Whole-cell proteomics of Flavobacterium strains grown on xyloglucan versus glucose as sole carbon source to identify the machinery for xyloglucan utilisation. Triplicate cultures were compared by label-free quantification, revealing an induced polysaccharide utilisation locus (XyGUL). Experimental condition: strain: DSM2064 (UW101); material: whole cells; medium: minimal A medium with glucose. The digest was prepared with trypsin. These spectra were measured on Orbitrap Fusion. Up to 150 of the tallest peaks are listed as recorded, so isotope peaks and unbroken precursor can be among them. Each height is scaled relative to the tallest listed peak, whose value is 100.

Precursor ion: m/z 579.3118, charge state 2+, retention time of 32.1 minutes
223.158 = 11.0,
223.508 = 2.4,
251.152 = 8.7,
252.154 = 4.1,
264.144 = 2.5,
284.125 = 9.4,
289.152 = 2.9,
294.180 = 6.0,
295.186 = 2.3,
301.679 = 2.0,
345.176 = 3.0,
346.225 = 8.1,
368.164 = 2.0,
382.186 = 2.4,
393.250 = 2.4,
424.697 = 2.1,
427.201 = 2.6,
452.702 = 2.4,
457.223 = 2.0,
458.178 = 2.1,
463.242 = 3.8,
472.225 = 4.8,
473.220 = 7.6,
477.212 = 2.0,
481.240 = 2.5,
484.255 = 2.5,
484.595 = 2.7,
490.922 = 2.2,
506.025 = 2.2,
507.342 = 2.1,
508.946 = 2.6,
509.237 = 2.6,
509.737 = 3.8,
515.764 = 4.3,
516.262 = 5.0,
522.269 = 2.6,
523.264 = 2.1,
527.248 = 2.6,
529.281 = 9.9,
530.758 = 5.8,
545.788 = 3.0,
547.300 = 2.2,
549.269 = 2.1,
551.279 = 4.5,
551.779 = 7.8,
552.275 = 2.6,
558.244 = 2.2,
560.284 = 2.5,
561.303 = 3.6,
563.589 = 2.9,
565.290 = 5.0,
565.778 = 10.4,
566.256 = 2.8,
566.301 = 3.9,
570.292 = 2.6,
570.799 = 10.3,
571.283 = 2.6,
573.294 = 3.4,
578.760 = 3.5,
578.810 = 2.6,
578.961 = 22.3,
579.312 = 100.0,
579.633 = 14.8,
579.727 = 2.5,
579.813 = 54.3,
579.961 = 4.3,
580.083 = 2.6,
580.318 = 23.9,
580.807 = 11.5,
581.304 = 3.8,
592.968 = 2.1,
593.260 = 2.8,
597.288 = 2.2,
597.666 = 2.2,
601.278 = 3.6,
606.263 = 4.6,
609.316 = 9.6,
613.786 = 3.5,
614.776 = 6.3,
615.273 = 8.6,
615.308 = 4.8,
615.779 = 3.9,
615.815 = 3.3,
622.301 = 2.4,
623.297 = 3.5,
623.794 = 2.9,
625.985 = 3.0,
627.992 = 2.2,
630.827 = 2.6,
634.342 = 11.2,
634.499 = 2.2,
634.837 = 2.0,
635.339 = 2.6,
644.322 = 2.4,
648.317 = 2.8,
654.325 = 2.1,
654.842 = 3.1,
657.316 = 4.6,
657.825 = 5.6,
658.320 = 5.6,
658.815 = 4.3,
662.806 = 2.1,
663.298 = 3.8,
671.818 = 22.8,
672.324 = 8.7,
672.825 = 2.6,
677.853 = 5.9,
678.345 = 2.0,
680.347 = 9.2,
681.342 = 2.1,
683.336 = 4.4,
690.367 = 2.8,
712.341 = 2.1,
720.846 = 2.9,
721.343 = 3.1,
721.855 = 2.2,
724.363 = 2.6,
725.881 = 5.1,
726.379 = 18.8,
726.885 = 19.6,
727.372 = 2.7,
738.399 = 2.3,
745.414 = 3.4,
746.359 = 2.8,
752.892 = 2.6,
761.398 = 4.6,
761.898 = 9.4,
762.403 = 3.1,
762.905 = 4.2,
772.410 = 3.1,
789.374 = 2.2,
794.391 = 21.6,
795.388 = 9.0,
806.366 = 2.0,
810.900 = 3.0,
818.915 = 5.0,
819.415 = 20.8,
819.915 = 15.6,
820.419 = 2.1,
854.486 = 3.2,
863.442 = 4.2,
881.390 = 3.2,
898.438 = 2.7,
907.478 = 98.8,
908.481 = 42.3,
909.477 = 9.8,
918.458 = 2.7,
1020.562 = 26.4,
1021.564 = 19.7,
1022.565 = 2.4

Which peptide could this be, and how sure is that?
HILNAFTWR (99%)

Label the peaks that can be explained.
precursor^2 at 579.312 | y7 at 907.478 | precursor^2 iso1 at 579.813 | y7 iso1 at 908.481 | y8 at 1020.562 | precursor^2 iso2 at 580.318 | y6 at 794.391 | y8 iso1 at 1021.564 | a2 at 223.158 | precursor-NH3^2 at 570.799 | y7 iso2 at 909.477 | y4 at 609.316 | y5 at 680.347 | y6 iso1 at 795.388 | b2 at 251.152 | b3-H2O at 346.225 | y8 iso2 at 1022.565

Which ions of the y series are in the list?
y4, y5, y6, y7 and y8.

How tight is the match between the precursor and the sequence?
Since the calculated m/z is 579.3144, the error works out to -4.4 ppm.

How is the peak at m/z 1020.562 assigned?
m/z 1020.562 is y8: the last 8 residues (ILNAFTWR), charge 1+.